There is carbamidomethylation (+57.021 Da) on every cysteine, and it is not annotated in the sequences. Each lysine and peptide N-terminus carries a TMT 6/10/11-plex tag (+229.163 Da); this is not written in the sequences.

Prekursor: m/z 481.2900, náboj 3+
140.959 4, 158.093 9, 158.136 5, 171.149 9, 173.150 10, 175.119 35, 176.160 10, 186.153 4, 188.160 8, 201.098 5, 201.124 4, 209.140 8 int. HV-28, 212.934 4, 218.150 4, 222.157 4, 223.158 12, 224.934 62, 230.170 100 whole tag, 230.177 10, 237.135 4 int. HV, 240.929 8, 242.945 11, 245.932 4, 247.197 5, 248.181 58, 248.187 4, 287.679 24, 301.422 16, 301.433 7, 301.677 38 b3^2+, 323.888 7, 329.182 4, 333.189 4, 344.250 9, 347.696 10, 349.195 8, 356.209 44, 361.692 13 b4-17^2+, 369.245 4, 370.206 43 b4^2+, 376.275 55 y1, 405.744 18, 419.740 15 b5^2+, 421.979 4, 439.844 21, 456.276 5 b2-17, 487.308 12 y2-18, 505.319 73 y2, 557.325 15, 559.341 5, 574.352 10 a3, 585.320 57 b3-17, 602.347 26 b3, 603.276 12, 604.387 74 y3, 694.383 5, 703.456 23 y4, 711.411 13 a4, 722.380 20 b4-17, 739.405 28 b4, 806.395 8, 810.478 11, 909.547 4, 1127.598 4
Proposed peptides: {"RSEHVVEK": 0.99}
Error: +1.9 ppm
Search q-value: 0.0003
Precursor neutral mass: 1440.848 Da
Stretches of unproven order: R1-E3

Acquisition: The sample under study is from Mus musculus. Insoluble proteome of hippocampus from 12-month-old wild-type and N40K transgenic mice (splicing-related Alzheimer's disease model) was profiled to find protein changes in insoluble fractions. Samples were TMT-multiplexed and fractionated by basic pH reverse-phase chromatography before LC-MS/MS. The sample: run type: fraction series; material: hippocampus; time: 12 months of age; extract: RIPA-insoluble fraction (8 M urea, 2% SDS); tmt mix: wild type and N40K transgenic; fraction: 34. Proteins were subjected to digestion with trypsin. The measurements used Q Exactive HF as the mass spectrometer and HCD for fragmentation.